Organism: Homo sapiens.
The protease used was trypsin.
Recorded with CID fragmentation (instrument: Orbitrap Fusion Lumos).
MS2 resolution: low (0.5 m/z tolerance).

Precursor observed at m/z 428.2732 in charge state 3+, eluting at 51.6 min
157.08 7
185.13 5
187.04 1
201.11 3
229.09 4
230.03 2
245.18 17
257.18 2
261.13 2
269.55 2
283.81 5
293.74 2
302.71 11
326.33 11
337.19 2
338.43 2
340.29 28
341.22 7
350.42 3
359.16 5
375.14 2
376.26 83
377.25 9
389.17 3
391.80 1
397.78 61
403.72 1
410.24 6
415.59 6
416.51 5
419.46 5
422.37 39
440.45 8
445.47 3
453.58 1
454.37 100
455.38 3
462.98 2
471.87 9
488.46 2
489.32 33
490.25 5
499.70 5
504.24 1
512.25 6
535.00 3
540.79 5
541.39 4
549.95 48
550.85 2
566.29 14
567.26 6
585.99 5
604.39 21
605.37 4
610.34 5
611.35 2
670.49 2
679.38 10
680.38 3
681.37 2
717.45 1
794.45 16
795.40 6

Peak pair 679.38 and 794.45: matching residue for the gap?
The observed gap, 115.07, agrees with the residue mass of aspartate (D), 115.03.

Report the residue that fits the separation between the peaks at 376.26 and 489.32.
Peak-to-peak difference 113.06; matches leucine or isoleucine (L/I), residue mass 113.08.

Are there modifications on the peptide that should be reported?
Yes, modified as follows: a TMT 6/10/11-plex tag on K9.

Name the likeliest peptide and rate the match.
* AIRPQIDLK[+229.1629], confident

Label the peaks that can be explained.
a2 157.08; b2 185.13; y2(2+) 245.18; b5(2+) 283.81; y3(2+) 302.71; b6(2+) 340.29; y1 376.26; y1 iso1 377.25; b7(2+) 397.78; parent-18(3+) 422.37; b8(2+) 454.37; y6(2+) 471.87; y2 489.32; y2 iso1 490.25; y7(2+) 549.95; b5 566.29; b5 iso1 567.26; y3 604.39; y3 iso1 605.37; b6 679.38; b6 iso1 680.38; y4 717.45; b7 794.45; b7 iso1 795.40

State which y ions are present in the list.
y1, y2, y3, y4, y6 and y7.